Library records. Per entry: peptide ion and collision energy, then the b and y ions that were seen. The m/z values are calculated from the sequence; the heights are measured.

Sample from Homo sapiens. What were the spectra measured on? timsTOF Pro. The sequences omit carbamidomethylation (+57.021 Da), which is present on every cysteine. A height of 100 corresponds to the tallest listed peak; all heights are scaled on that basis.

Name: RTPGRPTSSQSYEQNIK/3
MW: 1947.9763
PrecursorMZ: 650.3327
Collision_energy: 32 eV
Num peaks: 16
284.669 45 b(5)++
374.240 17 y(3)
412.230 17 b(4)
502.298 26 y(4)
534.781 59 b(10)++
578.297 42 b(11)++
631.341 31 y(5)
659.829 61 b(12)++
724.350 44 b(13)++
788.379 100 b(14)++
794.404 8 y(6)
845.401 21 b(15)++
846.421 8 y(15)++
881.436 34 y(7)
896.945 62 y(16)++
901.943 27 b(16)++

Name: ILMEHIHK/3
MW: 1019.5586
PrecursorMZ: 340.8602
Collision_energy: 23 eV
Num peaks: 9
284.172 77 y(2)
397.256 100 y(3)
397.703 56 y(6)++
454.245 89 y(7)++
487.258 75 b(4)
534.315 54 y(4)
624.317 14 b(5)
663.357 62 y(5)
794.398 13 y(6)

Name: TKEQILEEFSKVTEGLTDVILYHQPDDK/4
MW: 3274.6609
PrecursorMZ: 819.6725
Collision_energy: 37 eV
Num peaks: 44
230.150 48 b(2)
262.140 57 y(2)
357.213 45 b(6)++
359.193 56 b(3)
370.172 50 y(6)++
451.704 59 y(7)++
474.219 61 y(4)
486.256 55 b(8)++
487.251 24 b(4)
508.246 82 y(8)++
559.790 67 b(9)++
600.335 22 b(5)
602.278 21 y(5)
614.322 62 y(10)++
667.354 22 b(11)++
671.836 29 y(11)++
713.419 24 b(6)
716.888 37 b(12)++
722.359 53 y(12)++
739.337 69 y(6)
767.412 77 b(13)++
807.412 83 y(14)++
831.933 40 b(14)++
842.462 20 b(7)
860.444 33 b(15)++
871.933 48 y(15)++
902.400 21 y(7)
916.986 25 b(16)++
922.457 33 y(16)++
971.504 38 b(8)
971.991 100 y(17)++
1015.484 19 y(8)
1025.023 56 b(18)++
1036.039 35 y(18)++
1074.557 50 b(19)++
1079.555 10 y(19)++
1118.573 13 b(9)
1128.568 37 y(9)
1131.099 11 b(20)++
1187.641 12 b(21)++
1205.605 46 b(10)
1217.610 23 y(21)++
1282.132 36 y(22)++
1338.674 52 y(23)++

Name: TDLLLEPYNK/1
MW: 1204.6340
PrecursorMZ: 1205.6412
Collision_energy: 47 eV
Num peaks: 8
330.166 100 b(3)
443.250 65 b(4)
521.272 96 y(4)
650.314 55 y(5)
685.377 48 b(6)
763.398 25 y(6)
782.429 12 b(7)
989.567 14 y(8)

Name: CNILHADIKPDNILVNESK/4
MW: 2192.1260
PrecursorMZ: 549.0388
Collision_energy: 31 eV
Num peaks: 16
319.658 86 b(5)++
363.187 76 y(3)
388.165 90 b(3)
469.232 55 b(8)++
477.230 59 y(4)
501.249 85 b(4)
533.279 69 b(9)++
576.299 100 y(5)
628.846 14 y(11)++
638.308 29 b(5)
639.319 31 b(11)++
689.383 59 y(6)
696.340 15 b(12)++
709.345 45 b(6)
1031.537 59 y(9)
1128.589 29 y(10)

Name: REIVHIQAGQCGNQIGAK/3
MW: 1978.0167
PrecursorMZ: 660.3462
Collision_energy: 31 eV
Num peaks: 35
275.171 16 y(3)
286.151 37 b(2)
318.185 32 b(5)++
374.727 53 b(6)++
388.255 32 y(4)
424.208 31 y(8)++
438.756 90 b(7)++
474.275 100 b(8)++
498.303 66 b(4)
502.785 30 b(9)++
516.314 26 y(5)
516.748 35 y(10)++
552.267 12 y(11)++
566.815 54 b(10)++
616.296 21 y(12)++
635.362 63 b(5)
646.830 16 b(11)++
672.838 23 y(13)++
675.341 44 b(12)++
687.378 29 y(7)
732.362 27 b(13)++
741.368 6 y(14)++
748.446 32 b(6)
796.392 33 b(14)++
847.409 33 y(8)
876.505 6 b(7)
881.444 40 b(16)++
916.963 28 b(17)++
947.542 6 b(8)
975.468 14 y(9)
1004.564 6 b(9)
1032.489 14 y(10)
1103.526 28 y(11)
1231.585 21 y(12)
1344.669 6 y(13)

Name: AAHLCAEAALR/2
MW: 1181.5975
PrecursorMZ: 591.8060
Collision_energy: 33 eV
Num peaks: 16
280.140 38 b(3)
288.203 68 y(2)
359.240 26 y(3)
393.224 48 b(4)
430.277 17 y(4)
553.255 19 b(5)
559.320 25 y(5)
624.292 5 b(6)
630.357 32 y(6)
753.335 20 b(7)
790.388 100 y(7)
824.372 5 b(8)
895.409 23 b(9)
903.472 45 y(8)
1040.531 30 y(9)
1111.568 21 y(10)

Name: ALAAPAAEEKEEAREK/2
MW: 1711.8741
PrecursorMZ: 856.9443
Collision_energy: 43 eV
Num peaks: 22
185.128 20 b(2)
256.166 100 b(3)
276.155 23 y(2)
327.203 28 b(4)
424.255 28 b(5)
432.257 27 y(3)
495.293 17 b(6)
503.294 35 y(4)
566.330 27 b(7)
632.336 36 y(5)
695.372 13 b(8)
761.379 16 y(6)
824.415 24 b(9)
889.474 27 y(7)
952.510 33 b(10)
1018.516 19 y(8)
1081.552 12 b(11)
1147.559 9 y(9)
1210.595 6 b(12)
1218.596 26 y(10)
1289.633 27 y(11)
1386.686 48 y(12)

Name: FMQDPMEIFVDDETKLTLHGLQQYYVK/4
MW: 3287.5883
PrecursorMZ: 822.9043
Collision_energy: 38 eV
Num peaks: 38
205.126 36 y(3)++
246.181 54 y(2)
279.116 22 b(2)
407.175 100 b(3)
409.245 12 y(3)
471.258 26 y(7)++
499.769 30 y(8)++
522.202 99 b(4)
568.298 46 y(9)++
572.308 51 y(4)
619.254 21 b(5)
675.364 32 y(11)++
700.366 37 y(5)
731.906 39 y(12)++
750.295 15 b(6)
795.954 28 y(13)++
828.425 29 y(6)
846.478 28 y(14)++
879.338 45 b(7)
910.999 44 y(15)++
941.509 32 y(7)
968.512 27 y(16)++
992.422 53 b(8)
998.531 51 y(8)
1026.026 85 y(17)++
1075.560 94 y(18)++
1135.589 33 y(9)
1139.490 18 b(9)
1149.094 71 y(19)++
1174.551 46 b(20)++
1205.636 16 y(20)++
1238.558 16 b(10)
1248.674 6 y(10)
1270.158 44 y(21)++
1335.678 7 y(22)++
1349.721 7 y(11)
1384.204 36 y(23)++
1462.805 29 y(12)

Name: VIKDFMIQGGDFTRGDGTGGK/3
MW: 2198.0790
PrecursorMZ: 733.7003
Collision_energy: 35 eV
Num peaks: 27
341.255 45 b(3)
419.225 16 y(5)
424.715 40 y(9)++
456.282 8 b(4)
498.249 15 y(10)++
534.252 42 y(6)
584.273 34 y(12)++
591.273 37 y(7)
603.350 19 b(5)
612.784 55 y(13)++
676.813 19 y(14)++
733.355 95 y(15)++
734.391 100 b(6)
747.374 17 y(8)
798.875 25 y(16)++
847.475 17 b(7)
848.422 20 y(9)
872.410 19 y(17)++
890.938 14 b(16)++
919.449 23 b(17)++
929.923 58 y(18)++
993.971 37 y(19)++
995.490 29 y(10)
998.483 32 b(19)++
1026.994 20 b(20)++
1167.539 44 y(12)
1224.560 30 y(13)

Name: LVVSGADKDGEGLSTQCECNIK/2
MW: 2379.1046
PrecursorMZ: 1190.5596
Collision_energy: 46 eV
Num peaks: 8
534.270 75 y(4)
642.346 100 b(7)
823.344 19 y(6)
885.468 63 b(9)
1052.450 36 y(8)
1071.532 63 b(11)
1139.482 39 y(9)
1557.776 19 b(16)

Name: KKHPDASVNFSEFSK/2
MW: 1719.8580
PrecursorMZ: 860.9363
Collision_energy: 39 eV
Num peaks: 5
257.197 100 b(2)
381.213 52 y(3)
394.256 54 b(3)
606.336 62 b(5)
1327.616 44 y(12)

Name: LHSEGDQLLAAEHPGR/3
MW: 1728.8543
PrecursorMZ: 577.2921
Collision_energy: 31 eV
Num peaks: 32
251.150 26 b(2)
262.627 31 b(5)++
329.193 70 y(3)
333.670 10 y(6)++
338.182 28 b(3)
369.188 34 y(7)++
384.170 45 b(7)++
425.730 30 y(8)++
440.712 27 b(8)++
466.252 36 y(4)
467.225 34 b(4)
497.254 22 b(9)++
524.246 9 b(5)
532.772 10 b(10)++
546.301 30 y(10)++
568.291 4 b(11)++
595.295 63 y(5)
603.815 24 y(11)++
632.326 21 y(12)++
639.273 19 b(6)
666.332 100 y(6)
696.847 11 y(13)++
737.369 76 y(7)
740.363 25 y(14)++
767.332 38 b(7)
778.379 5 b(15)++
850.453 55 y(8)
880.416 49 b(8)
963.537 11 y(9)
993.500 12 b(9)
1064.537 4 b(10)
1091.596 19 y(10)